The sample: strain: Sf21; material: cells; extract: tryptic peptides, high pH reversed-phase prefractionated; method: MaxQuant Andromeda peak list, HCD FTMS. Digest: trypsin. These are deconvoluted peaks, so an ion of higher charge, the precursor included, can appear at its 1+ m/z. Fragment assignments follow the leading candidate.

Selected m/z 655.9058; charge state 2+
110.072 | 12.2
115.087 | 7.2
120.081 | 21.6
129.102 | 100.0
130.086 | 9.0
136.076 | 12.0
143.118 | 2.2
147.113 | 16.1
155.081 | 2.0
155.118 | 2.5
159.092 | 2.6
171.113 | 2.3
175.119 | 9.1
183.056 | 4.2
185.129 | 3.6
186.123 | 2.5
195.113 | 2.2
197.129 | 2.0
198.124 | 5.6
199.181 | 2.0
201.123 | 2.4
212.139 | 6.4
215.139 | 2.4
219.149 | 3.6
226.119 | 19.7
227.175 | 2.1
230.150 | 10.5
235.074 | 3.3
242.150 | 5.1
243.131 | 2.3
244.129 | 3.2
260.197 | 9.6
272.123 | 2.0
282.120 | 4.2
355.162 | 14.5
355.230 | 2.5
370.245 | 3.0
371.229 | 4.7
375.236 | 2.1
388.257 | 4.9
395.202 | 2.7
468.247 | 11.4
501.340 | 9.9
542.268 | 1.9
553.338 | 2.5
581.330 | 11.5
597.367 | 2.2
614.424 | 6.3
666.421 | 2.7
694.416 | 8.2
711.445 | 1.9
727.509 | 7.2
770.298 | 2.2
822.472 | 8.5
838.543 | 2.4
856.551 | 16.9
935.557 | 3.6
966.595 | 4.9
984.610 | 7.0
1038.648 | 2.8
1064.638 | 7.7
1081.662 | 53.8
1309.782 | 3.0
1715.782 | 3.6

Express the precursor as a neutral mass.
The expression (m/z − 1.00728) × 2 evaluates to 1309.797 Da.

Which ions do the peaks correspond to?
147.11,y1
260.20,y2
388.26,y3
501.34,y4
614.42,y5
727.51,y6
856.55,y7
984.61,y8
1081.66,y9
230.15,b2
129.10,y1-H2O
130.09,y1-NH3
370.25,y3-H2O
371.23,y3-NH3
838.54,y7-H2O
966.60,y8-H2O
1064.64,y9-NH3
212.14,b2-H2O
355.16,internal PQE
468.25,internal PQEL
581.33,internal PQELL
694.42,internal PQELLL

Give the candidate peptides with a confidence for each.
TKPQELLLQIK
Conf.: confident, 99%

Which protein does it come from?
non-specific serine/threonine protein kinase (LOC118275792, A0A9R0EW14, Spodoptera frugiperda), residues 963 to 973; the same sequence is also encoded elsewhere (other genes: 1).

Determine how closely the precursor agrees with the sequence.
Theory gives m/z 655.9057; the error is then +0.1 ppm.

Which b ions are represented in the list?
b2.